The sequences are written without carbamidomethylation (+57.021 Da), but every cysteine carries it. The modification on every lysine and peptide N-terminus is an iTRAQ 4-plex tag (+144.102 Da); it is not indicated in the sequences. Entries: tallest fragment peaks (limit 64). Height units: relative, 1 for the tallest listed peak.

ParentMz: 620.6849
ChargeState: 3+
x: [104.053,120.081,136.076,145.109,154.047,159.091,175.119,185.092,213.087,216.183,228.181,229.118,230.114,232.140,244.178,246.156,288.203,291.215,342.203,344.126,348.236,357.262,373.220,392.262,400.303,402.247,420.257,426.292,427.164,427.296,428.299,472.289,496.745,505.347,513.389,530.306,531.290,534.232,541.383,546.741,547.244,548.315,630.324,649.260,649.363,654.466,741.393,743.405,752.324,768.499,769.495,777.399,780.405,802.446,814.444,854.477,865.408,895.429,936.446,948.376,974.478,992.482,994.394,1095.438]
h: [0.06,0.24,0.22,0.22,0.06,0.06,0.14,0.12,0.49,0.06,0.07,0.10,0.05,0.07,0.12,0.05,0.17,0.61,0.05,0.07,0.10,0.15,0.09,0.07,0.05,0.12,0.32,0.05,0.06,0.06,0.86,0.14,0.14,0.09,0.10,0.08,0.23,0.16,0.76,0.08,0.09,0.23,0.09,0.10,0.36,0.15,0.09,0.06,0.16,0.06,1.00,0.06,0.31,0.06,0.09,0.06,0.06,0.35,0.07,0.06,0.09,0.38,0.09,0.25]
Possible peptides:
1. VLALLDVPDMTQEK (confident)
Modifications: only the fixed ones | Theoretical neutral mass: 1859.0318 Da | Error: +0.6 ppm | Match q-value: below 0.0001 | Protein: Golgi-resident adenosine 3',5'-bisphosphate 3'-phosphatase (Bpnt2, Q80V26) | Location: 271-284 | Precursor neutral mass: 1859.033 Da | Residues whose order the peaks leave open: none
Interpreted peaks: 104.053 -> imm. M, 145.109 -> intact tag, 185.092 -> int PD-CO, 213.087 -> int PD, 216.183 -> a1, 229.118 -> int LD, 230.114 -> int TQ, 244.178 -> b1, 291.215 -> y1, 342.203 -> int LLD, 344.126 -> int PDM, 357.262 -> b2, 400.303 -> a3, 402.247 -> y2-H2O, 420.257 -> y2, 428.299 -> b3, 496.745 -> y7++, 513.389 -> a4, 530.306 -> y3-H2O, 531.290 -> y3-NH3, 541.383 -> b4, 548.315 -> y3, 649.363 -> y4, 654.466 -> b5, 769.495 -> b6, 780.405 -> y5, 895.429 -> y6, 974.478 -> y7-H2O, 992.482 -> y7

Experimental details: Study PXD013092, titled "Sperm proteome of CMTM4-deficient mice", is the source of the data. This one is from Mus musculus. Conditions of this sample: material: sperm; itraq mix: Cmtm4 knockout and wild type. Proteolytic enzyme: trypsin. Acquired on Q Exactive.